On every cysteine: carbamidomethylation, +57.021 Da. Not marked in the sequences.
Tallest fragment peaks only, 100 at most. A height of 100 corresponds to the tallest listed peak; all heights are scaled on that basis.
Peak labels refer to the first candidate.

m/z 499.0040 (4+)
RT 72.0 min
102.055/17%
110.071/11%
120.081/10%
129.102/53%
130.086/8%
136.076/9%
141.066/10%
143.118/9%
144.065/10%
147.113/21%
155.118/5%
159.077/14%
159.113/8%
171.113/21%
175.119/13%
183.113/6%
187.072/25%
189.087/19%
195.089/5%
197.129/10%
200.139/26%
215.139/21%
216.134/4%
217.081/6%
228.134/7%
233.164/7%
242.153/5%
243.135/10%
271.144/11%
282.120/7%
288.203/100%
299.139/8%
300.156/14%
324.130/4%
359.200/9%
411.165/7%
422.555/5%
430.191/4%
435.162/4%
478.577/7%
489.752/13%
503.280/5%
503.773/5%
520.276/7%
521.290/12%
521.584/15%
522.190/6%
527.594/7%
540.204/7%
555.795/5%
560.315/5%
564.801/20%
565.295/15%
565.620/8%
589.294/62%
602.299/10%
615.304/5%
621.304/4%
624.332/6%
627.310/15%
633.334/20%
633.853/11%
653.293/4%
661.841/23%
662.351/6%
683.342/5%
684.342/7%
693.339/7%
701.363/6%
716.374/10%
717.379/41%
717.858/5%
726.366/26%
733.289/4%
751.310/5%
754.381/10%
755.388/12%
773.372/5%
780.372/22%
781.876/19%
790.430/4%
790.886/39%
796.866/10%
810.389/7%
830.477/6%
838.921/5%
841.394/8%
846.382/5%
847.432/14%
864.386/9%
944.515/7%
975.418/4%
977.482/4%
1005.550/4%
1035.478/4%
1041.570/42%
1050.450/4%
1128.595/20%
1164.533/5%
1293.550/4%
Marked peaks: 175.119 -> y1 +R; 288.203 -> y2 +L; 589.294 -> y5 +GED; 717.379 -> y6 +K; 359.200 -> y6 2+; 830.477 -> y7 +I; 944.515 -> y8 +N; 1041.570 -> y9 +P; 521.290 -> y9 2+; 1128.595 -> y10 +S; 564.801 -> y10 2+; 633.334 -> y11 2+ +H; 422.555 -> y11 3+; 661.841 -> y12 2+ +G; 726.366 -> y13 2+ +E; 790.886 -> y14 2+ +E; 527.594 -> y14 3+; 847.432 -> y15 2+ +I; 565.295 -> y15 3+; 627.310 -> y17 3+ +GE; 171.113 -> b2 +LG; 300.156 -> b3 +E; 555.795 -> y10-H2O 2+; 624.332 -> y11-H2O 2+; 717.858 -> y13-NH3 2+; 781.876 -> y14-H2O 2+; 838.921 -> y15-NH3 2+; 143.118 -> a2; 159.077 -> int GE-CO; 187.072 -> int GE; 195.089 -> int GH; 200.139 -> int NI-CO; 215.139 -> int EI-CO; 228.134 -> int NI; 243.135 -> int EI; 282.120 -> int GHS; 324.130 -> int EGH; 411.165 -> int EGHS; 430.191 -> int KGED; 102.055 -> imm(E); 110.071 -> imm(H)
Candidate: LGEIEEGHSPNIKGEDLR [very high, 99%]
Elemental formula: C84H137N25O31; Bond coverage: 15 of 17; Source protein: Altered inheritance of mitochondria protein 39, mitochondrial (AIM39, Q08223); Position in protein: 123-140; Measured neutral mass: 1991.987 Da; Residues whose order the peaks leave open: G14-D16

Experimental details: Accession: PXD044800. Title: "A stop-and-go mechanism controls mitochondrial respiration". The sample material stems from Saccharomyces cerevisiae. Recorded for this sample: material: mitochondria. Peptides were produced with trypsin as the protease. Data acquired on Orbitrap Exploris 480.